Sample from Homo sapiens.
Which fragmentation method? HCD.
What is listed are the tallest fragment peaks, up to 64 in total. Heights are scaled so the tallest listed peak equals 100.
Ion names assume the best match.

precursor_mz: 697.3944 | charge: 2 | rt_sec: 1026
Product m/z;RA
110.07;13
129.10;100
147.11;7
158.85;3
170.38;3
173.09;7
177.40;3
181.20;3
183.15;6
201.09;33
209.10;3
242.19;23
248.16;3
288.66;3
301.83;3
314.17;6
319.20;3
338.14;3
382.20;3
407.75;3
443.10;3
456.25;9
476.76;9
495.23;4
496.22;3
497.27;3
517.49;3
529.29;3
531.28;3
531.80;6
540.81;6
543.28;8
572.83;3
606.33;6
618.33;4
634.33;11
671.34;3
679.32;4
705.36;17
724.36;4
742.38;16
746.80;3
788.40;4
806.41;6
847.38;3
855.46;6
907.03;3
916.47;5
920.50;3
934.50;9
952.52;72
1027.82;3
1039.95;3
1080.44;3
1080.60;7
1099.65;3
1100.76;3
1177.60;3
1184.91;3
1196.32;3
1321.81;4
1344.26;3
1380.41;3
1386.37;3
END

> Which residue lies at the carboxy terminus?
Lysine [K].

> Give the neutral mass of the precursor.
Evaluating 2 × (m/z − 1.00728) gives 1392.774 Da.

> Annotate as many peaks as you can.
147.11 → y1 +K
248.16 → y2 +T
319.20 → y3 +A
456.25 → y4 +H
543.28 → y5 +S
671.34 → y6 +Q
742.38 → y7 +A
855.46 → y8 +L
952.52 → y9 +P
476.76 → y9 2+
1080.60 → y10 +K
540.81 → y10 2+
201.09 → b2 +AE
314.17 → b3 +I
129.10 → y1-H2O
724.36 → y7-H2O
934.50 → y9-H2O
531.80 → y10-H2O 2+
529.29 → b10-H2O 2+
173.09 → a2
209.10 → HA internal
242.19 → IK internal
497.27 → PLAQS internal
634.33 → PLAQSH internal
110.07 → immonium H

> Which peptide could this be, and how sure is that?
1. AEIKPLAQSHATK (confidence 99%)

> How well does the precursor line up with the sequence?
Error in ppm: +1.2 (calculated m/z 697.3935).

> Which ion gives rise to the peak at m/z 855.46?
m/z 855.46: y8, the last 8 residues (LAQSHATK), charge 1+.

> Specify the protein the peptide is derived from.
Myoglobin (MB, P02144), residues 85 to 97.

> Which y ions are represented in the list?
y1, y2, y3, y4, y5, y6, y7, y8, y9 and y10.